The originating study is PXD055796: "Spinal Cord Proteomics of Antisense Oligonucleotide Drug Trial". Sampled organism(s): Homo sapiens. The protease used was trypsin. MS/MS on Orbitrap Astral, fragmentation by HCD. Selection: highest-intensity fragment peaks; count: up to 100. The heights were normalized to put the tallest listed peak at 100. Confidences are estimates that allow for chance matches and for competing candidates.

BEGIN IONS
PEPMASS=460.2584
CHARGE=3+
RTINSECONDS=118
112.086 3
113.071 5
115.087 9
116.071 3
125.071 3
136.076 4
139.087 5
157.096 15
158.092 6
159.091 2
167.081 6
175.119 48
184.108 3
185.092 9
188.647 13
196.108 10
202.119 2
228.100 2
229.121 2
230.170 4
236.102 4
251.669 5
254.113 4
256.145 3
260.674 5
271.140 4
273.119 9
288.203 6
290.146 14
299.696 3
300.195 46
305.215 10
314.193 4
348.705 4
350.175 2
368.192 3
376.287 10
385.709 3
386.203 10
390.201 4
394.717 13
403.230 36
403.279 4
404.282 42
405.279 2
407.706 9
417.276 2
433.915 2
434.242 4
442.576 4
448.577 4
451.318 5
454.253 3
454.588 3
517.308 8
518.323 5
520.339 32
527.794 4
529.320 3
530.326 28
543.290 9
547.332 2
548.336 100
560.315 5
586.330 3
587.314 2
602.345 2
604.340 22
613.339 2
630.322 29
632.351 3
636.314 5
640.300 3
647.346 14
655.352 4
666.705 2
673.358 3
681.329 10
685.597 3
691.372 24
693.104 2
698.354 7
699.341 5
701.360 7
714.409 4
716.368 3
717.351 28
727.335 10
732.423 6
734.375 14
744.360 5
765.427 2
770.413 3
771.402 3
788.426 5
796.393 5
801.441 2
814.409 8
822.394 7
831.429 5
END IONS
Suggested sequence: (tmtpro)-VGSPSSR(cit)IDR (fairly confident, 90%)
PTMs: a TMTpro tag on the N-terminus and citrullination on R7
Formula: C51[13C]7H100N16[15N]2O20
Error: -0.2 ppm
Backbone bonds with an ion: 8 of 9
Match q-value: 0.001
Protein match: Acylphosphatase-2 (ACYP2, P14621)
Neutral mass: 1377.753 Da
Residues the ladder does not order: G2-S3
Ion assignments: 548.336 -> b3; 175.119 -> y1; 404.282 -> b1; 403.230 -> y3; 520.339 -> a3; 630.322 -> y5-NH3; 717.351 -> y6-NH3; 530.326 -> b3-H2O; 157.096 -> int SP-CO; 290.146 -> y2; 647.346 -> y5; 734.375 -> y6; 305.215 -> intact tag; 386.203 -> y3-NH3; 376.287 -> a1; 185.092 -> int SP; 543.290 -> y4-NH3; 407.706 -> y7-NH3++; 273.119 -> y2-NH3; 814.409 -> y7-NH3; 167.081 -> int SP-H2O; 158.092 -> y1-NH3; 732.423 -> b5; 560.315 -> y4; 831.429 -> y7; 714.409 -> b5-H2O; 112.086 -> Imm-R-NH3; 454.588 -> parent-H2O+++ iso1; 454.253 -> parent-H2O+++; 716.368 -> y6-H2O; 801.441 -> b6-H2O; 202.119 -> y3++